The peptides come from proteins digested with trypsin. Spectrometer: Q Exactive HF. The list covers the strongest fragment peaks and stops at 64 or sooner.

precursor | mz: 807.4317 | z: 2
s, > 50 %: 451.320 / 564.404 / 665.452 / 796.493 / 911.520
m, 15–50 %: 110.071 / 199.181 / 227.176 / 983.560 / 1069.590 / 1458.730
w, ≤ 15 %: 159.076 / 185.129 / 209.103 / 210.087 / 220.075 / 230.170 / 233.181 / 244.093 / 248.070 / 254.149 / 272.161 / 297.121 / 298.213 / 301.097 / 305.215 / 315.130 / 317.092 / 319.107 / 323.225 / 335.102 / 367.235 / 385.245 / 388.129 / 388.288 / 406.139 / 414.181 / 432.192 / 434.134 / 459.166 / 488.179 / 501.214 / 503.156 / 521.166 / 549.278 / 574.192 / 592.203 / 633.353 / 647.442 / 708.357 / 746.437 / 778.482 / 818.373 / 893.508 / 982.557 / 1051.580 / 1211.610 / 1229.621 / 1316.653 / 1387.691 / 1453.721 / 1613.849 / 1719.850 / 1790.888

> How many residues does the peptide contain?
Residue count: 12.

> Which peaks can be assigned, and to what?
451.320 (y1), 564.404 (y2), 665.452 (y3), 796.493 (y4), 911.520 (y5), 982.557 (y6), 1069.590 (y7), 1229.621 (y8), 1316.653 (y9), 1387.691 (y10), 227.176 (b2), 298.213 (b3), 385.245 (b4), 818.373 (b8), 647.442 (y3-H2O), 778.482 (y4-H2O), 893.508 (y5-H2O), 1051.580 (y7-H2O), 1211.610 (y8-H2O), 367.235 (b4-H2O), 199.181 (a2), 1613.849 (parent), 159.076 (int AS), 185.129 (int LA), 220.075 (int SC(+57.02)-CO), 248.070 (int SC(+57.02)), 254.149 (int LAS-H2O), 272.161 (int LAS), 301.097 (int ASC(+57.02)-H2O), 317.092 (int SC(+57.02)S-H2O), 319.107 (int ASC(+57.02)), 335.102 (int SC(+57.02)S), 406.139 (int ASC(+57.02)S), 432.192 (int LASC(+57.02)), 434.134 (int C(+57.02)SAD), 305.215 (whole tag), 983.560 (y6 isotope)

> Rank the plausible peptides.
LLASC(+57.02)SADMTIK(+304.21)
Posterior probability: 0.99

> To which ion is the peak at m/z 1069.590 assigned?
The peak at m/z 1069.590 is the ion y7, which here means the last 7 residues (SADMTIK), charge 1+.

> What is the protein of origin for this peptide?
Platelet-activating factor acetylhydrolase IB subunit alpha (Pafah1b1, P63004), residues 164 to 175.

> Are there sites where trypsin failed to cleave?
No missed sites.